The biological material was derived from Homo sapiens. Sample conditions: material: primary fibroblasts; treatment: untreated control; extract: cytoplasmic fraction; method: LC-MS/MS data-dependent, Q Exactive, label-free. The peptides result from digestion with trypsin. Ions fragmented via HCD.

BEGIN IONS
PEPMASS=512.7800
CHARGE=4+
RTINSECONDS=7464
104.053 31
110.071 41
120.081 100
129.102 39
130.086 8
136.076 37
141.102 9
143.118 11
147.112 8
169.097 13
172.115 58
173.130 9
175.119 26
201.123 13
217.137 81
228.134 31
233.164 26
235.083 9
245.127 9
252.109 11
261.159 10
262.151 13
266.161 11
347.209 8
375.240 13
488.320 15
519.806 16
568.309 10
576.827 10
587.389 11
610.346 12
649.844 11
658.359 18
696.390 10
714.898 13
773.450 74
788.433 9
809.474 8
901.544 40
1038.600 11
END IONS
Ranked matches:
#1 MIGGLFIYNHKGEVLISR selected as M+1 (prob. 90%)
Calculated mass: 2046.1085 Da
Share of listed intensity explained: 76%
Bonds covered: 11 of 17
From protein: AP-2 complex subunit mu (AP2M1, Q96CW1)
Residues: 1-18
Protein's organism: Homo sapiens
Precursor neutral mass: 2047.091 Da (M+1 peak)
Assigned peaks: 104.05 immonium M, 110.07 immonium H, 120.08 immonium F, 136.08 immonium Y, 173.13 internal-IS-28, 175.12 y1, 201.12 internal-IS, 217.14 a2, 228.13 internal-IGG, 233.16 internal-LF-28, 252.11 internal-NH, 261.16 internal-LF, 262.15 y2, 266.16 internal-HK, 488.32 y4, 519.81 y9^2+, 568.31 y10-17^2+, 576.83 y10^2+, 587.39 y5, 649.84 y11-17^2+, 658.36 y11^2+, 714.90 y12^2+, 773.45 y7, 788.43 y13^2+, 901.54 y8, 1038.60 y9